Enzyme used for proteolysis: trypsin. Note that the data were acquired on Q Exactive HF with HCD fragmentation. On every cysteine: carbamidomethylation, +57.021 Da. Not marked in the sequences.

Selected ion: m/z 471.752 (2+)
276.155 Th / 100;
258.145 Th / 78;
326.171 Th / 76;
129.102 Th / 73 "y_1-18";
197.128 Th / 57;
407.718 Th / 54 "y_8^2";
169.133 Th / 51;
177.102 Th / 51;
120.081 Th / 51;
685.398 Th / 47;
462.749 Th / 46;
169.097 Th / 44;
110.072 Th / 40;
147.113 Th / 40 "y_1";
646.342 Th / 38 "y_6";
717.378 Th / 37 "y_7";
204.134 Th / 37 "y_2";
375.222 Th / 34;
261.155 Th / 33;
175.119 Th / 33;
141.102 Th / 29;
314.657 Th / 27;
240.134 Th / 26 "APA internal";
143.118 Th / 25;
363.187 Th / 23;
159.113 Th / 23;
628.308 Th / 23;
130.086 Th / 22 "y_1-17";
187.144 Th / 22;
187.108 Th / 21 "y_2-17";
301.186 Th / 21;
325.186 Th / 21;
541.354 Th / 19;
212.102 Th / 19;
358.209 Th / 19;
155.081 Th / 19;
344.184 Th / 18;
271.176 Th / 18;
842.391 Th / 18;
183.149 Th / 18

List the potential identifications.
GAPAVEVDGK
Confidence in the match: good, 90%

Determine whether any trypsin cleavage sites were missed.
There are none.